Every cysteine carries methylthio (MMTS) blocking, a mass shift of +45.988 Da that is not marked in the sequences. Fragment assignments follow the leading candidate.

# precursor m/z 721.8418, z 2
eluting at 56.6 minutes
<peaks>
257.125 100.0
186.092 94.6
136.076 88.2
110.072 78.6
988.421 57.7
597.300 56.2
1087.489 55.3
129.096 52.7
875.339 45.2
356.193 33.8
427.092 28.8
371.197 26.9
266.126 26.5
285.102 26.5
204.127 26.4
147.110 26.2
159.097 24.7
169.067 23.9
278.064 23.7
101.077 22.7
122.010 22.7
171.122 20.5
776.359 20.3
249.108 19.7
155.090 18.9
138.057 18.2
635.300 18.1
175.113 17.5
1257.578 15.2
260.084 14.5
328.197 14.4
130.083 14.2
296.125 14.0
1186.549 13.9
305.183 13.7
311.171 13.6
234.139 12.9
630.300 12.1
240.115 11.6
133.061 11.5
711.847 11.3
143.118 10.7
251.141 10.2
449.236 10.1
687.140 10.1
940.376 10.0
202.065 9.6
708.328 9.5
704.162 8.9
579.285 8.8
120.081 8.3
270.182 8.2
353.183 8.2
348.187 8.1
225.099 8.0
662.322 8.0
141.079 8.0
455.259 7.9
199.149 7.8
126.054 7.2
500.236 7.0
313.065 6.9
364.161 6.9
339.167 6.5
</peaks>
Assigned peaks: 371.197 is y3 +HSK, 597.300 is y5 +PE, 875.339 is y7 +CE, 988.421 is y8 +I, 1087.489 is y9 +V, 1186.549 is y10 +V, 1257.578 is y11 +A, 257.125 is b3 +GQA, 356.193 is b4 +V, 455.259 is b5 +V, 579.285 is y5-H2O, 708.328 is y6-H2O, 339.167 is b4-NH3, 328.197 is a4, 270.182 is internal AVV, 364.161 is internal PEH, 110.072 is imm H
Candidate: GQAVVICEPEHSK
Estimated probability: 99%
Not ruled out: none in contention
Chemical formula: C60H99N17O20S2; Calculated monoisotopic mass: 1441.6694 Da; Explained intensity: 38%

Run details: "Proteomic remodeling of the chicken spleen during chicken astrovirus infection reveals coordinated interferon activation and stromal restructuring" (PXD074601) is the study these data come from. Material from Gallus gallus was analysed. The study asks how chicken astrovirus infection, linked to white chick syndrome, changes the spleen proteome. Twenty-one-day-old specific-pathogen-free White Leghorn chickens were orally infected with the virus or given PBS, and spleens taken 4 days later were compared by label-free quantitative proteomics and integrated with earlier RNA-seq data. Conditions of this sample: strain: specific-pathogen-free White Leghorn; material: spleen; time: 4 days post-infection. The peptides result from digestion with trypsin. Instrument | Q Exactive.